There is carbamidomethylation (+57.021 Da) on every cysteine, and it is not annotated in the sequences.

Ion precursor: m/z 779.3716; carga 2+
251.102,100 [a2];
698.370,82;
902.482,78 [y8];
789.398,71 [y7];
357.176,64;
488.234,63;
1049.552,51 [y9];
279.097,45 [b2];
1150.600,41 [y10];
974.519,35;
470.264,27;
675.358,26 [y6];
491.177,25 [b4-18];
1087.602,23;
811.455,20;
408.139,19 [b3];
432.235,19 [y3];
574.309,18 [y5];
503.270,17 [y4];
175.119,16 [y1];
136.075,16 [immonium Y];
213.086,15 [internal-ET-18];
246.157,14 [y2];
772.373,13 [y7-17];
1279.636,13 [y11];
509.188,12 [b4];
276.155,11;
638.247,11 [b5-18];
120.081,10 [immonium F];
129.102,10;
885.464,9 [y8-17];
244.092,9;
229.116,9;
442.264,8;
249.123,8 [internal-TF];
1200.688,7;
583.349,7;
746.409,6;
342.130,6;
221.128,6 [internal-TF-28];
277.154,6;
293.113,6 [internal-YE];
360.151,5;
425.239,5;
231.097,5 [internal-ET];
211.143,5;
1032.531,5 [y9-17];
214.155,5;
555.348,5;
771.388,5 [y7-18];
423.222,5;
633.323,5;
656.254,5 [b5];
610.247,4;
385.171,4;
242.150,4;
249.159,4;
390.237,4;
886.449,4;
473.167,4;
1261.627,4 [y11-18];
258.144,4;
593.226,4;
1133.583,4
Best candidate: DYETFLNTAAWAR
Match probability: 99%
Mass error: +1.7 ppm
Intensity explained: 59%
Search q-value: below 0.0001
Stretches of unproven order: D1-Y2

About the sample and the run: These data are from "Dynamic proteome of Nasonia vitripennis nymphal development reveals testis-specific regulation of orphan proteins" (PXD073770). The sample was obtained from Nasonia vitripennis. The enzyme used for digestion was trypsin. The data come from Q Exactive HF.